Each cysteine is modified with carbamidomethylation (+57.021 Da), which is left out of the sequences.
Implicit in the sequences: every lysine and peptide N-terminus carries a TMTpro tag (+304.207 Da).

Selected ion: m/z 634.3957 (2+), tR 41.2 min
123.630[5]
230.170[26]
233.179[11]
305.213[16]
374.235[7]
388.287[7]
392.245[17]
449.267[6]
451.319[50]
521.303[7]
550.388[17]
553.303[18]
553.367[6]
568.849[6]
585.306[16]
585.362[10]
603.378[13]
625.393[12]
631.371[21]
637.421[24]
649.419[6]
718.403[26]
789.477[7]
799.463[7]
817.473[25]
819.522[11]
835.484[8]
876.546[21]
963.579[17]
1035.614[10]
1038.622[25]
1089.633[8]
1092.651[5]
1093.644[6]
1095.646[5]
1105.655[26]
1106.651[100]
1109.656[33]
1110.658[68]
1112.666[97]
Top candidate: SGS[-18.0106]ISVK - 85%
Molecular formula: C44[13C]14H100N10[15N]4O16
Calculated monoisotopic mass: 1266.7793 Da
Precursor error: -1.9 ppm
Cleavages seen: 5 of 6
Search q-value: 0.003
Species: Homo sapiens
Measured neutral mass: 1266.777 Da
Order not shown by the fragments: S3-I4
Identified fragments: 451.319 y_1+ | 550.388 y_2+ | 637.421 y_3+ | 819.522 y_5+ | 876.546 y_6+ | 392.245 b_1+ | 449.267 b_2+ | 631.371 b_4+ | 718.403 b_5+ | 817.473 b_6+ | 799.463 b_6-H2O+ | 603.378 a_4+ | 789.477 a_6+ | 625.393 precursor-H2O++ | 305.213 cleaved tag

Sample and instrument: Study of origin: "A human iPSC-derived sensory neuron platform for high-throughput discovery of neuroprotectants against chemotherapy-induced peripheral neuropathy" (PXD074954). Derived from Homo sapiens. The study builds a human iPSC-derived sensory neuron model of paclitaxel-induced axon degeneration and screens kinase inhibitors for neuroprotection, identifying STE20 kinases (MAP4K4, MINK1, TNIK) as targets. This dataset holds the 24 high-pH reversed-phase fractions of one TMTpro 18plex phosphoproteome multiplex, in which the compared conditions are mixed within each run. Conditions of this sample: run type: fraction series; extract: Fe-NTA phosphopeptide enrichment; fraction: 24. The protease here was trypsin. The fragmentation method was HCD, and the measurements were made on Orbitrap Ascend.